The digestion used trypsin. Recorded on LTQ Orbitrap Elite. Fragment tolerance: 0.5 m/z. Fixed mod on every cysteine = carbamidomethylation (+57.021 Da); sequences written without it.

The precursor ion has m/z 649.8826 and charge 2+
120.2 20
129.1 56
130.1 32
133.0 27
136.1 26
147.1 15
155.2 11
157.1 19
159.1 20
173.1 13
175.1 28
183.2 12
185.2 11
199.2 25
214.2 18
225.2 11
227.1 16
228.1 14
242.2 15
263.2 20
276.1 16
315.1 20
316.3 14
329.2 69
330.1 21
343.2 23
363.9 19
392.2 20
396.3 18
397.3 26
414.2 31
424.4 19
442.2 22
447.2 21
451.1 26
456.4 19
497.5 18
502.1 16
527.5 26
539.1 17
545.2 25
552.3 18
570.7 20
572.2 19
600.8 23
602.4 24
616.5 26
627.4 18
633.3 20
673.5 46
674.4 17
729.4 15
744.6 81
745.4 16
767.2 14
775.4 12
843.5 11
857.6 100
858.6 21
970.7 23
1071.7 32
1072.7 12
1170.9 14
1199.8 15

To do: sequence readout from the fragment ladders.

With m/z 649.8826 and charge 2+, the precursor has a neutral mass of 1297.751 Da.

y series, C-terminal end first, starting from the mass of water plus a proton (19.018):
y1 147.1: +128.1 = K/Q
y? 602.4: +455.3 = a gap that this step does not resolve
y? 673.5: +71.1 = A
y? 744.6: +71.1 = A
y? 857.6: +113.0 = L/I
y? 970.7: +113.1 = L/I
y? 1199.8: +229.1 = a gap (could be D + N, or K/Q + T, in either order)
Between the last y ion and the whole peptide (MH+): 99.0 = V

b-ion ladder, read starting at the N-terminus, from a single proton (1.007):
b? 157.1: +156.1 = a gap (could be R, or G + V, in either order)
b? 214.2: +57.1 = G
b? 329.2: +115.0 = D
b? 442.2: +113.0 = L/I

b 157.1 plus y 1199.8 differs from the neutral mass plus two protons by 57.1 = G

Putting the steps together: VGGDLLAA{455.3}(K/Q). This is not a full sequence. Mass does not tell L from I, so L stands for either.

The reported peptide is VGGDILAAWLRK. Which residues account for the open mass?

WLR weighs 455.264, for the gap of 455.3.
Its calculated mass is 1297.751 Da, and the precursor gives 1297.751.

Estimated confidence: secure, 99%
Fragment matches: a2 129.1 | y1 147.1 | b2 157.1 | Imm-W 159.1 | b3 214.2 | b4 329.2 | a5 414.2 | b5 442.2 | y4 602.4 | y5 673.5 | y5 M+1 674.4 | y6 744.6 | y6 M+1 745.4 | y7 857.6 | y7 M+1 858.6 | y8 970.7 | y11 1199.8